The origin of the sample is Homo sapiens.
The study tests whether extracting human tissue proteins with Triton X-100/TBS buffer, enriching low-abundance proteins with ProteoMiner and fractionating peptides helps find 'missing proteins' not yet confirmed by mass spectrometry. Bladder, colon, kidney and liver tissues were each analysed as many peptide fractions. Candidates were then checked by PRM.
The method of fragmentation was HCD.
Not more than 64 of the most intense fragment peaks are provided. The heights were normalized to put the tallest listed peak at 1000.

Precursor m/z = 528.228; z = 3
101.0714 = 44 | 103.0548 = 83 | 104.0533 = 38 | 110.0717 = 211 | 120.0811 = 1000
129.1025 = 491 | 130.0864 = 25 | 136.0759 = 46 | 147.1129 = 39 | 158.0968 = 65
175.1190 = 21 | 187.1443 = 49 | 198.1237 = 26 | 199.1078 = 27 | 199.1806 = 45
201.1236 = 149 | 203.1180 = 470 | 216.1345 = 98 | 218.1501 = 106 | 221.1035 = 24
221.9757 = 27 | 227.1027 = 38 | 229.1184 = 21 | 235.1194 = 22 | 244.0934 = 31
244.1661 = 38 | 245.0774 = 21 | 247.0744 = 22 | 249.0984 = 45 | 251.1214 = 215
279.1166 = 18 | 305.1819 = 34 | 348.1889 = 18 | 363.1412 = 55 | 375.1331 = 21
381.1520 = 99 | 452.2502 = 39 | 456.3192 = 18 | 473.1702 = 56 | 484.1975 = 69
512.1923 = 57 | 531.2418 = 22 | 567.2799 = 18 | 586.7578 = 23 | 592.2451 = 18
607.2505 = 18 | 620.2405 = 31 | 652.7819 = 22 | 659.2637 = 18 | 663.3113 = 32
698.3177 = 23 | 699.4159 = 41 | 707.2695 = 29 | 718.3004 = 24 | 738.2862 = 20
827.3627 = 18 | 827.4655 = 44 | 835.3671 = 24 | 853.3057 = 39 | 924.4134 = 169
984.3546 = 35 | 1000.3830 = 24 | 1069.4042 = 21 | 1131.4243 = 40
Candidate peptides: {"FMDQHPEMDFSKA": "99%"}
PTMs: none
Elemental formula: C69H99N17O22S2
Explained intensity: 58%
Source protein: Nuclear migration protein nudC (NUDC, Q9Y266)
Precursor neutral mass: 1581.662 Da
Order not shown by the fragments: D3-Q4, K12-A13
Fragment matches: [(101.0714, "immonium Q"), (104.0533, "immonium M"), (110.0717, "immonium H"), (120.0811, "immonium F"), (198.1237, "SK-H2O internal"), (199.1078, "PE-CO internal"), (201.1236, "y2-NH3"), (216.1345, "SK internal"), (218.1501, "y2"), (227.1027, "PE internal"), (235.1194, "HP internal"), (244.0934, "DQ internal"), (247.0744, "MD internal"), (251.1214, "a2"), (279.1166, "b2"), (305.1819, "y3"), (375.1331, "MDQ internal"), (381.1520, "DQH internal"), (452.2502, "y4"), (473.1702, "PEMD internal"), (512.1923, "MDQH internal"), (531.2418, "y9(2+)"), (567.2799, "y5"), (586.7578, "y10-NH3(2+)"), (620.2405, "PEMDF internal"), (652.7819, "y11(2+)"), (659.2637, "b5"), (698.3177, "y6"), (707.2695, "PEMDFS internal"), (718.3004, "y12(2+)"), (827.3627, "y7"), (924.4134, "y8"), (1131.4243, "b9")]